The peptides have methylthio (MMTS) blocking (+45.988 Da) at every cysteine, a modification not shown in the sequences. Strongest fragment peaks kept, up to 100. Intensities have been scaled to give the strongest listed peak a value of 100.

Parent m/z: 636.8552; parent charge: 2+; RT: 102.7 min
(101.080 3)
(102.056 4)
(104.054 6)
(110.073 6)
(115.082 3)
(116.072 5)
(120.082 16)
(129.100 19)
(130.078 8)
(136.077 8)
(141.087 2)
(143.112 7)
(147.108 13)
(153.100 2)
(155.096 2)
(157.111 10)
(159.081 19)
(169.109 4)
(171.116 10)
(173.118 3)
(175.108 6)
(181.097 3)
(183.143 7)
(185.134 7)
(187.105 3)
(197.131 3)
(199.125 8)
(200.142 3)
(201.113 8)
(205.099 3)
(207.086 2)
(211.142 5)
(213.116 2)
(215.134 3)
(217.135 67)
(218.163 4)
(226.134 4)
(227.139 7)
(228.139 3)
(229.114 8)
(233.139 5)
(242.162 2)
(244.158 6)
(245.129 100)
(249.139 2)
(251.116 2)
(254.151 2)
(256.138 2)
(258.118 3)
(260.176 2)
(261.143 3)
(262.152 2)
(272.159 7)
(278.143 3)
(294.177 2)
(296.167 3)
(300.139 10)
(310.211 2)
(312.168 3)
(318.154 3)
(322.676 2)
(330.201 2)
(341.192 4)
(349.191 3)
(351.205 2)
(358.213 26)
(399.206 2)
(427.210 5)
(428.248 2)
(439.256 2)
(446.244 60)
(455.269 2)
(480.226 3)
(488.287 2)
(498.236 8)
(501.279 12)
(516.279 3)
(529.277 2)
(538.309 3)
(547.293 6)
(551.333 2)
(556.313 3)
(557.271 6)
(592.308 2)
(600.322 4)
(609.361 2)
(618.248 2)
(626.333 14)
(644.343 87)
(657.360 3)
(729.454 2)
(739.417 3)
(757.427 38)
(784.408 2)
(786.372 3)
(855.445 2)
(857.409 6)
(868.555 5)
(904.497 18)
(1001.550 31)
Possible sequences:
- TGIPFLPTPMAK (prob. 99%)
Chemical formula: C60H97N13O15S
Monoisotopic mass: 1271.6948 Da
Precursor mass error: +0.8 ppm
Bonds covered: 7 of 11
Residues whose order the peaks leave open: T1-I3, M10-K12
Labelled peaks: 349.191 -> y3, 446.244 -> y4, 547.293 -> y5, 644.343 -> y6, 322.676 -> y6++, 757.427 -> y7, 904.497 -> y8, 1001.550 -> y9, 501.279 -> y9++, 272.159 -> b3, 516.279 -> b5, 200.142 -> y2-H2O, 529.277 -> y5-H2O, 626.333 -> y6-H2O, 739.417 -> y7-H2O, 254.151 -> b3-H2O, 351.205 -> b4-H2O, 488.287 -> a5, 300.139 -> internal-PMA, 358.213 -> internal-IPF, 455.269 -> internal-PFLP, 498.236 -> internal-PTPMA, 556.313 -> internal-PFLPT, 104.054 -> imm M, 120.082 -> imm F

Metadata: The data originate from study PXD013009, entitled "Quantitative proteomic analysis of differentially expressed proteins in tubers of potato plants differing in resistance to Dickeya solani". Species sampled: Solanum tuberosum. Sample details: material: tuber tissue. Peptides were generated by digestion with trypsin. Acquired on Q Exactive.